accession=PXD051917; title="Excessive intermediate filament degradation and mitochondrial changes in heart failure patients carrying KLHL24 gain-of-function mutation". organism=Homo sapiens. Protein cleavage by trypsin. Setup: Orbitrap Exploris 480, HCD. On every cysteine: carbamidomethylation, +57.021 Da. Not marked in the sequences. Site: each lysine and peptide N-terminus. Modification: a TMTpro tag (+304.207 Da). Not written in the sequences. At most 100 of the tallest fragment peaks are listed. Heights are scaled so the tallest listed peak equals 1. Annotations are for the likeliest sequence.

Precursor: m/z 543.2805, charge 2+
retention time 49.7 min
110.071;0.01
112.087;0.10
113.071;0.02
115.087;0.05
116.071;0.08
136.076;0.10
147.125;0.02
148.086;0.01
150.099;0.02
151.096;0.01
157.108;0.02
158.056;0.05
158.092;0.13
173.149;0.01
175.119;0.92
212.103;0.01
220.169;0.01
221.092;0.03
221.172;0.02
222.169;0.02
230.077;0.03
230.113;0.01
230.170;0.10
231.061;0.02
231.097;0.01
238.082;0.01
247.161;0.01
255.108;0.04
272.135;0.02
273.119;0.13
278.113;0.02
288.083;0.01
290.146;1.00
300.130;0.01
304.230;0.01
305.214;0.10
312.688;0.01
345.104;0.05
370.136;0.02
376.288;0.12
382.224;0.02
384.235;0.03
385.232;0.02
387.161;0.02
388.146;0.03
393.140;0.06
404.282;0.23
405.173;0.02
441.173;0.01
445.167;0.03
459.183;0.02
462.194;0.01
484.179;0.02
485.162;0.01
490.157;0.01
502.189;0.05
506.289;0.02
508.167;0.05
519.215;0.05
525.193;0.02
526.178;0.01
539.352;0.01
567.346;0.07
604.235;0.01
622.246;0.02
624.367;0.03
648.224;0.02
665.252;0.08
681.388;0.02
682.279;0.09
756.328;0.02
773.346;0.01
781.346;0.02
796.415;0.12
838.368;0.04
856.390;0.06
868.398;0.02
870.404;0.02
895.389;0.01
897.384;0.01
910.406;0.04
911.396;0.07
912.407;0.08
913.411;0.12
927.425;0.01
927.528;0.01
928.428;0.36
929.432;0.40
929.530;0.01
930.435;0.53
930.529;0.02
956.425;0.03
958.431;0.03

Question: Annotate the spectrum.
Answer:
mz,ion
175.119,y1
290.146,y2
405.173,y3
462.194,y4
519.215,y5
682.279,y6
404.282,b1
567.346,b2
624.367,b3
681.388,b4
796.415,b5
157.108,y1-H2O
158.092,y1-NH3
272.135,y2-H2O
273.119,y2-NH3
387.161,y3-H2O
388.146,y3-NH3
445.167,y4-NH3
502.189,y5-NH3
665.252,y6-NH3
376.288,a1
539.352,a2
221.092,YG internal
230.077,GGD internal
231.061,DD internal
278.113,YGG internal
288.083,GDD internal
345.104,GGDD internal
393.140,YGGD internal
112.087,immonium R-NH3
136.076,immonium Y
305.214,whole tag

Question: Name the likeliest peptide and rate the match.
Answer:
1) VYGGDDR (confidence 99%)

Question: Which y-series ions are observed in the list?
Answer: y1, y2, y3, y4, y5 and y6.